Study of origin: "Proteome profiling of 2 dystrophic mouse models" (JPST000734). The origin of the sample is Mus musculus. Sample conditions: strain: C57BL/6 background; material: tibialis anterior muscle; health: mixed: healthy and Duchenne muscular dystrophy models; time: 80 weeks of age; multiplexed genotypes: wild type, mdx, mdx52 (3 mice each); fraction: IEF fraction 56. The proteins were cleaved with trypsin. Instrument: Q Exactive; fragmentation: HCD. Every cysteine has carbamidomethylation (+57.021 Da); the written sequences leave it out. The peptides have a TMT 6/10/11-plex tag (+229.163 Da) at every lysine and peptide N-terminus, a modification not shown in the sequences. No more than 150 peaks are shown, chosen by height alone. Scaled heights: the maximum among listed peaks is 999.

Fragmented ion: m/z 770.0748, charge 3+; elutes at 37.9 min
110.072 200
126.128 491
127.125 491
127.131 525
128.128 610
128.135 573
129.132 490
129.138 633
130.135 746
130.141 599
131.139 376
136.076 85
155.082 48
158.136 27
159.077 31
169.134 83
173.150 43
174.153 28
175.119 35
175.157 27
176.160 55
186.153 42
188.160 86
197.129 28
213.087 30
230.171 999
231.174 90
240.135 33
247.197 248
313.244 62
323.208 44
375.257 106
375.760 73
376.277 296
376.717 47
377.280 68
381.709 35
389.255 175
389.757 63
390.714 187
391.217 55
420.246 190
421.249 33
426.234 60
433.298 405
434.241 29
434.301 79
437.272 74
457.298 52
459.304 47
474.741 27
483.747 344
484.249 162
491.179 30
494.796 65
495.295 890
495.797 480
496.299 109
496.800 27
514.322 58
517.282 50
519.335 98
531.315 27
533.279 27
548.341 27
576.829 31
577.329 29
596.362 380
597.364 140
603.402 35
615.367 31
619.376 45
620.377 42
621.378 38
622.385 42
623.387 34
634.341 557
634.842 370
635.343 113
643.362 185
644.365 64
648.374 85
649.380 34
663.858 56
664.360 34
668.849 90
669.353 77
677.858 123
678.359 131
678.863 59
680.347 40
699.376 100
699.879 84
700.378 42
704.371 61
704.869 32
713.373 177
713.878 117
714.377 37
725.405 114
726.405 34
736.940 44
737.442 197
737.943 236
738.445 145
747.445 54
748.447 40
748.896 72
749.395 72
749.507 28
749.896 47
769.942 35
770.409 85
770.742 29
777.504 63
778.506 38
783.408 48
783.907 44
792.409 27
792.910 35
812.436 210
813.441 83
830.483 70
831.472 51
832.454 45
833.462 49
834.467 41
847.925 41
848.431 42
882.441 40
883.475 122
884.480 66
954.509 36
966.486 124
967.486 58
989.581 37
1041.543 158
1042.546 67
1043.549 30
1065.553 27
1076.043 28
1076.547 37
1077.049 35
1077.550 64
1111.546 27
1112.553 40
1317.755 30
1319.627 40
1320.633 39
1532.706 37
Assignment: W(kyn)KPDYDSAASEYGK
Posterior probability: 90%
Modifications: oxidation to kynurenine on W1
Share of listed intensity explained: 72%
Protein match: Gamma-soluble NSF attachment protein (Napg, Q9CWZ7)
Residues: 27-40
Species: Mus musculus
Residues whose order the peaks leave open: P3-D4
Peak assignments: 126.128 = reporter ion, 127.125 = reporter ion, 127.131 = reporter ion, 128.128 = reporter ion, 128.135 = reporter ion, 129.132 = reporter ion, 129.138 = reporter ion, 130.135 = reporter ion, 130.141 = reporter ion, 131.139 = reporter ion, 136.076 = imm Y, 159.077 = SA internal, 213.087 = PD internal, 230.171 = intact tag, 231.174 = intact tag M+1, 376.277 = y1, 377.280 = y1 M+1, 389.255 = b2 2+, 389.757 = b2 2+ M+1, 420.246 = b1, 421.249 = b1 M+1, 433.298 = y2, 434.301 = y2 M+1, 491.179 = PDYD internal, 495.295 = b4 2+, 495.797 = b4 2+ M+1, 496.299 = b4 2+ M+2, 496.800 = b4 2+ M+3, 576.829 = b5 2+, 577.329 = b5 2+ M+1, 596.362 = y3, 597.364 = y3 M+1, 634.341 = b6 2+, 634.842 = b6 2+ M+1, 635.343 = b6 2+ M+2, 668.849 = b7-H2O 2+, 669.353 = b7-H2O 2+ M+1, 677.858 = b7 2+, 678.359 = b7 2+ M+1, 678.863 = b7 2+ M+2, 704.371 = b8-H2O 2+, 704.869 = b8-H2O 2+ M+1, 713.373 = b8 2+, 713.878 = b8 2+ M+1, 714.377 = b8 2+ M+2, 725.405 = y4, 726.405 = y4 M+1, 748.896 = b9 2+, 749.395 = b9 2+ M+1, 749.507 = a2, 749.896 = b9 2+ M+2, 777.504 = b2, 778.506 = b2 M+1, 783.408 = b10-H2O 2+, 783.907 = b10-H2O 2+ M+1, 792.409 = b10 2+, 792.910 = b10 2+ M+1, 812.436 = y5, 813.441 = y5 M+1, 847.925 = b11-H2O 2+, 848.431 = b11-H2O 2+ M+1, 883.475 = y6, 884.480 = y6 M+1, 954.509 = y7, 989.581 = b4, 1041.543 = y8, 1042.546 = y8 M+1, 1043.549 = y8 M+2, 1319.627 = y10, 1320.633 = y10 M+1